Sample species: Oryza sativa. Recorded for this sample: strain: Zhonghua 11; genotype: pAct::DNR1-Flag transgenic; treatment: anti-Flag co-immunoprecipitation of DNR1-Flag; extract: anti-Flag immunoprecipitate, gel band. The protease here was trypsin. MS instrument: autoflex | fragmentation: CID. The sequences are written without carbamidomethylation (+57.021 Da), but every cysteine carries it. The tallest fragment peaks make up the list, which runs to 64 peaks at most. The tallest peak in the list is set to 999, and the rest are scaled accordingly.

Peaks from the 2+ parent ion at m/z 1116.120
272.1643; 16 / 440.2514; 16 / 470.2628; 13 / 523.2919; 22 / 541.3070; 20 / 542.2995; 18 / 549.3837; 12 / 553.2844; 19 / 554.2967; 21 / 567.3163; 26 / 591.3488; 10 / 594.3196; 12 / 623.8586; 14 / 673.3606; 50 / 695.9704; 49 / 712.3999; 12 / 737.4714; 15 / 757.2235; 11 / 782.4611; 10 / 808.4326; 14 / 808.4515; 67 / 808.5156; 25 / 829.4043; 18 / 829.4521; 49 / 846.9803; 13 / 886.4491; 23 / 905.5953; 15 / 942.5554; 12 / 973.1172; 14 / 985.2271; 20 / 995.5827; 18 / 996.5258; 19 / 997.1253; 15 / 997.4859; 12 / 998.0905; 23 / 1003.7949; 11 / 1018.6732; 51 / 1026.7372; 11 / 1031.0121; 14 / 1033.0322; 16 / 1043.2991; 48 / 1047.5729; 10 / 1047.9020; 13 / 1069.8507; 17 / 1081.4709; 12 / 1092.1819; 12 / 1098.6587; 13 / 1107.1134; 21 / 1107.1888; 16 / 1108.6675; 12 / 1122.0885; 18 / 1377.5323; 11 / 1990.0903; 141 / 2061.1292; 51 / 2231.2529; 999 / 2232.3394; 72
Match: VAAPTTGPIPAAELLGVIQDAAR
Confidence in the match: high, 90%
Elemental formula: C99H167N27O31; Theoretical neutral mass: 2230.2321 Da; Matched intensity: 22%; Species: Oryza sativa; Precursor neutral mass: 2230.225 Da
Fragment annotation:
440.2514  b5
523.2919  b6-H2O
541.3070  b6
567.3163  int. PTTGPI
673.3606  y6
712.3999  y14++
808.4515  b9
829.4521  y8
942.5554  y9
1047.5729  b12
1107.1134  precursor-H2O++
1990.0903  y20
2061.1292  y21